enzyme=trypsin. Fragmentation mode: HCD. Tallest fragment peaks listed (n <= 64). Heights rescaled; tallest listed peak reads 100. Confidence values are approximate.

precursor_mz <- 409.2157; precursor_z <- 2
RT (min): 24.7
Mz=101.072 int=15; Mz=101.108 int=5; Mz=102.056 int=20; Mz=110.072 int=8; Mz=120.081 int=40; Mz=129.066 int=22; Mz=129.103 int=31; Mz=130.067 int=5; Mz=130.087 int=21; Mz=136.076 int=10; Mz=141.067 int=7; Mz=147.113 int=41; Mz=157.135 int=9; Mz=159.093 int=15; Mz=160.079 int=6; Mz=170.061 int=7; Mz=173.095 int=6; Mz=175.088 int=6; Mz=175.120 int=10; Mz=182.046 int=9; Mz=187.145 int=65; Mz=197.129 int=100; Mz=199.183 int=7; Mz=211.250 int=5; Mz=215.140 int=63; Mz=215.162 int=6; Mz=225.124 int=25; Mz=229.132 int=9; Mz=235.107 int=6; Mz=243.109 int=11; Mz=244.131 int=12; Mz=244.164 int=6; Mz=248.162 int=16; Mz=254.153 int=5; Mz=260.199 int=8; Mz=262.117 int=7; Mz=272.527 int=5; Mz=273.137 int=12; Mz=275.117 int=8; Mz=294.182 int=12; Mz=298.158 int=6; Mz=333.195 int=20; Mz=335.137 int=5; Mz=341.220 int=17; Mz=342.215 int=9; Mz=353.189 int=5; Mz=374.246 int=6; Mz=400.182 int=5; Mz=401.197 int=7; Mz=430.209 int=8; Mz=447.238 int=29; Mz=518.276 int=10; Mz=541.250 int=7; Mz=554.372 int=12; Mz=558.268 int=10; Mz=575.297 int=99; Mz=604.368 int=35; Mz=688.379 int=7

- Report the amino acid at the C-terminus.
  K, that is, lysine.

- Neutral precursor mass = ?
  816.417 Da = 2 × (m/z − 1.00728).

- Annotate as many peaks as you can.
  147.113 y1; 333.195 y2; 447.238 y3; 518.276 y4; 575.297 y5; 688.379 y6; 129.103 y1-H2O; 130.087 y1-NH3; 430.209 y3-NH3; 558.268 y5-NH3; 225.124 b2-H2O; 102.056 a1; 215.140 a2; 243.109 internal-GAN; 101.108 immonium K; 159.093 immonium W

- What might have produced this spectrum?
  ELGANWK 99%